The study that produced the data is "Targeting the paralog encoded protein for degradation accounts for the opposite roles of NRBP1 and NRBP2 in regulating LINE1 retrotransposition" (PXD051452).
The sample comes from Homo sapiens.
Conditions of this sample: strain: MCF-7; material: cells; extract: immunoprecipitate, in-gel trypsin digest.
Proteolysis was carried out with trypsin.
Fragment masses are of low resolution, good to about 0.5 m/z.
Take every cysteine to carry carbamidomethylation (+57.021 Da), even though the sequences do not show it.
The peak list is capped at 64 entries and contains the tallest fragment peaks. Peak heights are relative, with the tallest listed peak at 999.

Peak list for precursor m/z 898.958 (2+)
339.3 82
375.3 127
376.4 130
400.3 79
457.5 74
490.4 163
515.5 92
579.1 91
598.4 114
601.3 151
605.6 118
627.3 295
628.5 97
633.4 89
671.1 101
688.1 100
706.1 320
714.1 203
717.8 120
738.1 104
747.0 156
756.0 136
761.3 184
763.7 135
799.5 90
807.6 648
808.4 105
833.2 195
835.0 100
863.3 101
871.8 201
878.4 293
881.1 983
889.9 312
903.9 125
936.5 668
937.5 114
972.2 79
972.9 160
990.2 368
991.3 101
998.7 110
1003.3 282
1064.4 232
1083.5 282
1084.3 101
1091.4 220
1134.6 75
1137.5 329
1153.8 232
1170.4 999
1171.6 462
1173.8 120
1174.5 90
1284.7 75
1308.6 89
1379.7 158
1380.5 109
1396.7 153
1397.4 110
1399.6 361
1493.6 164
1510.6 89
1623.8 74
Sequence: [Delta:H(2)C(2)]-LFIGGLSFETTDDSLR
Assignment confidence: very likely
Mods: an acetaldehyde adduct on the N-terminus
Matched intensity: 48%
Bond coverage: 9 of 15
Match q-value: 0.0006
Protein: Heterogeneous nuclear ribonucleoprotein A3 (HNRNPA3, P51991)
Position in protein: 37-52
Marked peaks:
375.3,y3+
400.3,b3+
490.4,y4+
627.3,b6+
706.1,y6+
714.1,b7+
756.0,y14++
807.6,y7+
808.4,y7+ iso1
889.9,precursor-H2O++
936.5,y8+
937.5,y8+ iso1
990.2,b9+
991.3,b9+ iso1
1083.5,y9+
1084.3,y9+ iso1
1091.4,b10+
1170.4,y10+
1171.6,y10+ iso1
1174.5,b11-H2O+
1397.4,y13+
1493.6,y14-NH3+
1510.6,y14+